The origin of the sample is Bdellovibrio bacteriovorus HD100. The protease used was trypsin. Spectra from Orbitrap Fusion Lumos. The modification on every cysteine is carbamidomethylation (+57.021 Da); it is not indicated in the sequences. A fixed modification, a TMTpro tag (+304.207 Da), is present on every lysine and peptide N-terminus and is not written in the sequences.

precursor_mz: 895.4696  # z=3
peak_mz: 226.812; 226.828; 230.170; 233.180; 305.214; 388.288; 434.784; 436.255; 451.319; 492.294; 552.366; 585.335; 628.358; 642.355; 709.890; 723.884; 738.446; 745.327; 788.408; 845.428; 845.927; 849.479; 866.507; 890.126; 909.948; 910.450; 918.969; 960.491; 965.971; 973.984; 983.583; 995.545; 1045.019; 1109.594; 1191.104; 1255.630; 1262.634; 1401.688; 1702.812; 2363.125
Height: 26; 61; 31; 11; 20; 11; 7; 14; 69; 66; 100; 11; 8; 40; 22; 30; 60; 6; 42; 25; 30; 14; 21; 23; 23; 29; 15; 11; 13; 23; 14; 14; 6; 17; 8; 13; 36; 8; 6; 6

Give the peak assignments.
tag ion = 305.214, b2(2+) = 434.784, b1 = 436.255, y1 = 451.319, b3(2+) = 492.294, y2 = 552.366, b4(2+) = 585.335, b5(2+) = 642.355, b6(2+) = 723.884, y3 = 738.446, b7(2+) = 788.408, b8(2+) = 845.428, b8(2+) 13C = 845.927, y4-17 = 849.479, y4 = 866.507, b9(2+) = 909.948, b9(2+) 13C = 910.450, b10(2+) = 973.984, b3 = 983.583, y5 = 995.545, y6 = 1109.594, y8 = 1401.688

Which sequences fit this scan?
MKDWNYENEQWTK
Conf.: high
Alternatives: nothing close

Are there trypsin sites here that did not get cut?
Missed sites: 1, after K2.

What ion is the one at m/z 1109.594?
m/z 1109.594 corresponds to y6, i.e. the last 6 residues (NEQWTK), charge 1+.